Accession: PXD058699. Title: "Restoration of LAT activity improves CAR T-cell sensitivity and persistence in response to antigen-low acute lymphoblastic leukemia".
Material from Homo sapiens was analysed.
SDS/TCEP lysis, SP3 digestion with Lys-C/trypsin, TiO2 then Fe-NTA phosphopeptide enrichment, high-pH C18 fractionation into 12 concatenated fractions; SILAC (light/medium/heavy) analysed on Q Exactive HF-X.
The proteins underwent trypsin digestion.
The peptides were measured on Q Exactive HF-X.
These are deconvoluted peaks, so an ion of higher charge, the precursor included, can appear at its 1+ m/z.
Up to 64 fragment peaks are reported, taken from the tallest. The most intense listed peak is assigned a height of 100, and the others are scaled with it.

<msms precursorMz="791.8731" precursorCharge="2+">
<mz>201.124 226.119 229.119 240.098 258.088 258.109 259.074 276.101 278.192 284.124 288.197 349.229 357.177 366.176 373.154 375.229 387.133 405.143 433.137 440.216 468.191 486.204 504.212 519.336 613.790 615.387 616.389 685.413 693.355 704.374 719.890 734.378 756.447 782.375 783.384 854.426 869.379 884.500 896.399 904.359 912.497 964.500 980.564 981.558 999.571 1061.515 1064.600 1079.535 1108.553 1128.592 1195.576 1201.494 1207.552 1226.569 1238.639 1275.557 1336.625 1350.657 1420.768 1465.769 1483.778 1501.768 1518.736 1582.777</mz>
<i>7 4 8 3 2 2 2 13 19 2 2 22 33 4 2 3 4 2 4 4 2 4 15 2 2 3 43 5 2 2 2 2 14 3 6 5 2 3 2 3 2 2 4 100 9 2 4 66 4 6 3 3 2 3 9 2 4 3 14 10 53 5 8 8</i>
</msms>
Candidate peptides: {"VEQM[+15.9949]PQAS[+79.9663]PGLAPR[+6.0201]": "confident"}
Formula: C57[13C]6H106N19O24PS | Calculated mass: 1581.7318 Da | Intensity explained: 69% | Protein match: MICAL-like protein 1 (MICALL1, Q8N3F8) | Position in protein: 571-584
Peak annotations:
278.19	y2+ +PR[+6.0201]
349.23	y3+ +A
519.34	y5+ +GL
616.39	y6+ +P
783.38	y7+ +S[+79.9663]
854.43	y8+ +A
1079.54	y10+ +PQ
1226.57	y11+ +M[+15.9949]
613.79	y11++
229.12	b2+ +VE
357.18	b3+ +Q
504.21	b4+ +M[+15.9949]
685.41	y7-H3PO4+
756.45	y8-H3PO4+
884.50	y9-H3PO4+
981.56	y10-H3PO4+
1061.52	y10-H2O+
1128.59	y11-H3PO4+
1336.63	y12-H2O+
693.36	y13-H3PO4++
440.22	b4-CH4SO+
486.20	b4-H2O+
869.38	b8-H3PO4+
201.12	a2+
226.12	internal-PQ
240.10	internal-EQ-H2O
258.11	internal-EQ
276.10	internal-QM[+15.9949]
373.15	internal-QM[+15.9949]P
387.13	internal-EQM[+15.9949]-H2O
405.14	internal-EQM[+15.9949]